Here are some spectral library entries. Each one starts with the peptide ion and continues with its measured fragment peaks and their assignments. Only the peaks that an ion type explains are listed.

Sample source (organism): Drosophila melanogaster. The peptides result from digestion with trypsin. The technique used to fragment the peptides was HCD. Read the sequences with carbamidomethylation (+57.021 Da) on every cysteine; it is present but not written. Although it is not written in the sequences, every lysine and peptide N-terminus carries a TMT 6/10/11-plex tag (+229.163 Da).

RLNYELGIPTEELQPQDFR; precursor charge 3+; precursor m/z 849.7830
120.081[22%] = imm. F
136.076[39%] = imm. Y
171.113[14%] = internal LG
175.119[50%] = y1+
181.097[13%] = internal PT-H2O
199.108[22%] = internal PT
226.119[14%] = internal QP
230.170[44%] = tag ion
231.098[8%] = internal TE
259.093[11%] = internal EE
310.141[14%] = internal PTE-H2O
322.188[100%] = y2+
328.151[12%] = internal PTE
341.146[10%] = internal PQD
360.141[10%] = internal TEE
437.214[8%] = y3+
453.257[45%] = b5++
457.195[18%] = internal PTEE
509.799[20%] = b6++
538.310[95%] = b7++
594.851[14%] = b8++
596.374[11%] = b3-NH3+
645.301[21%] = y5-NH3+
662.328[67%] = y5+
698.338[9%] = internal PTEELQ
772.372[11%] = y6-H2O+
773.359[14%] = y6-NH3+
790.384[15%] = y6+
877.511[8%] = a5+
888.479[17%] = b5-NH3+
903.469[32%] = y7+
905.509[28%] = b5+
1032.515[17%] = y8+
1047.613[26%] = a7+
1058.594[15%] = b7-NH3+
1075.611[86%] = b7+
1160.702[82%] = a8+
1161.560[17%] = y9+
1188.696[27%] = b8+
1262.602[17%] = y10+
1359.657[72%] = y11+
Estimated confidence: 0.99

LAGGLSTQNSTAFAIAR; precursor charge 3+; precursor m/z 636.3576
112.087[5%] = imm. R-NH3
120.081[22%] = imm. F
157.134[11%] = internal AI-CO
158.093[9%] = y1-NH3+
161.092[5%] = internal ST-CO
171.077[13%] = internal ST-H2O
175.119[37%] = y1+
185.129[7%] = internal AI
189.087[6%] = internal ST
191.118[4%] = internal AF-CO
201.124[5%] = internal LS
202.083[4%] = internal NS
212.103[4%] = internal TQ-H2O
219.113[9%] = internal AF
229.130[9%] = y2-NH3+
230.114[7%] = internal TQ
230.171[28%] = tag ion
243.109[4%] = internal QN
246.157[13%] = y2+
290.150[8%] = internal AFA
315.260[8%] = a1+
320.161[4%] = internal TAF
342.215[4%] = y3-NH3+
343.255[19%] = b1+
359.241[9%] = y3+
414.292[14%] = b2+
430.278[17%] = y4+
471.314[19%] = b3+
500.341[7%] = a4+
528.336[100%] = b4+
577.347[24%] = y5+
613.425[31%] = a5+
641.420[53%] = b5+
648.384[25%] = y6+
700.457[6%] = a6+
710.442[23%] = b6-H2O+
728.453[29%] = b6+
749.432[21%] = y7+
801.505[4%] = a7+
811.490[9%] = b7-H2O+
829.501[8%] = b7+
836.465[21%] = y8+
933.485[8%] = y9-NH3+
950.508[23%] = y9+
957.559[4%] = b8+
1061.542[7%] = y10-NH3+
1062.544[7%] = y10-NH3+ isotope
1078.567[4%] = y10+
1079.569[5%] = y10+ isotope
Estimated confidence: 0.99

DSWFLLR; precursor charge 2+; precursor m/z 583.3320
112.087[10%] = imm. R-NH3
120.081[57%] = imm. F
157.109[7%] = y1-H2O+
158.093[38%] = y1-NH3+
159.092[35%] = imm. W
175.119[100%] = y1+
199.180[15%] = internal LL-CO
227.176[9%] = internal LL
230.170[52%] = tag ion
246.124[12%] = internal SW-CO
271.176[16%] = y2-NH3+
274.118[31%] = internal SW
288.203[9%] = y2+
345.197[22%] = b1+
404.234[15%] = a2+
421.187[14%] = internal SWF
432.229[45%] = b2+
531.333[15%] = y4-NH3+
548.356[6%] = y4+
590.314[42%] = a3+
600.298[9%] = b3-H2O+
618.309[73%] = b3+
737.382[34%] = a4+
765.376[46%] = b4+
821.466[26%] = y6+
Estimated confidence: 0.98

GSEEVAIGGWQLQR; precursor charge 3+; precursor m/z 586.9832
101.071[6%] = imm. Q
102.055[5%] = imm. E
112.087[4%] = imm. R-NH3
158.092[8%] = y1-NH3+
159.092[45%] = imm. W
171.113[2%] = internal VA
175.119[31%] = y1+
214.155[5%] = internal QL-CO
216.113[7%] = internal GW-CO
230.170[11%] = tag ion
242.150[7%] = internal QL
244.108[7%] = internal GW
286.151[9%] = y2-NH3+
287.192[4%] = b1+
301.129[11%] = internal GGW
303.177[7%] = y2+
315.145[4%] = internal WQ
346.229[4%] = a2+
372.167[6%] = internal GWQ
374.224[6%] = b2+
399.235[4%] = y3-NH3+
416.261[9%] = y3+
429.188[5%] = internal GGWQ
475.271[12%] = a3+
503.266[34%] = b3+
527.294[7%] = y4-NH3+
544.320[11%] = y4+
604.314[31%] = a4+
632.309[100%] = b4+
703.383[18%] = a5+
730.400[6%] = y5+
731.378[34%] = b5+
774.419[5%] = a6+
787.421[10%] = y6+
802.415[21%] = b6+
844.443[33%] = y7+
957.526[6%] = y8+
Estimated confidence: 0.99

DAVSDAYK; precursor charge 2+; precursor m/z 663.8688
230.170[88%] = tag ion
345.197[100%] = b1+
388.239[30%] = a2+
416.235[52%] = b2+
515.302[28%] = b3+
610.376[32%] = y3+
717.362[46%] = b5+
Estimated confidence: 0.90